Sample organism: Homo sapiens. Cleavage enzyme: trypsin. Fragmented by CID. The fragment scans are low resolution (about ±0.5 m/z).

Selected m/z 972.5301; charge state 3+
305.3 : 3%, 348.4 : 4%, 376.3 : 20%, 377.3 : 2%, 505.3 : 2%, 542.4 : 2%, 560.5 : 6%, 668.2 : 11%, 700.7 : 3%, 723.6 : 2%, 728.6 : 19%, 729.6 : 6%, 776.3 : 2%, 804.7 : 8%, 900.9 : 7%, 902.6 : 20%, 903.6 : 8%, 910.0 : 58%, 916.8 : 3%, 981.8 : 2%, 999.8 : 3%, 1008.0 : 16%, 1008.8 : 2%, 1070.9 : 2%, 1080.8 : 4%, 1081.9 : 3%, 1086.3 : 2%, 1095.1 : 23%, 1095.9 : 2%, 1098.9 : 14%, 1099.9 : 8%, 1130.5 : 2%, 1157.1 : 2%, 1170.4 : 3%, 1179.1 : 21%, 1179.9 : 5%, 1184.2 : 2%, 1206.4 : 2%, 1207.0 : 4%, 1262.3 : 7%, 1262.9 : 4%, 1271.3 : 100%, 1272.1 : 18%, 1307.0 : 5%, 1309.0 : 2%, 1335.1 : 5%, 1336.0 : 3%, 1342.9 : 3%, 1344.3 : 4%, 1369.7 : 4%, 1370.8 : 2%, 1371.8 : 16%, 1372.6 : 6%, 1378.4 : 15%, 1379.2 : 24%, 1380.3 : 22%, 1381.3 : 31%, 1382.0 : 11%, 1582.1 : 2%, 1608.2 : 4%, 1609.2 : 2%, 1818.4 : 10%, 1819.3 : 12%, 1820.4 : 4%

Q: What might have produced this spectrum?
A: (tmtpro)-APSPAPSSVPLGSEK(tmtpro)PSNVSQDR [confident]

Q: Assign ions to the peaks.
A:
| m/z | ion |
|---|---|
| 348.4 | a1 |
| 376.3 | b1 |
| 377.3 | b1 iso1 |
| 505.3 | y4 |
| 542.4 | b3-H2O |
| 560.5 | b3 |
| 668.2 | y9++ |
| 728.6 | b5 |
| 729.6 | b5 iso1 |
| 776.3 | y11++ |
| 804.7 | y12++ |
| 902.6 | y8 |
| 903.6 | y8 iso1 |
| 981.8 | b8-H2O |
| 999.8 | b8 |
| 1008.0 | b15++ |
| 1080.8 | b9-H2O |
| 1081.9 | b9-H2O iso1 |
| 1098.9 | b9 |
| 1157.1 | b18++ |
| 1309.0 | b11 |
| 1582.1 | b14 |
| 1818.4 | y14 |
| 1819.3 | y14 iso1 |

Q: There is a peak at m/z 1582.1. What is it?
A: For m/z 1582.1, the assignment is b14: the first 14 residues (APSPAPSSVPLGSE), charge 1+.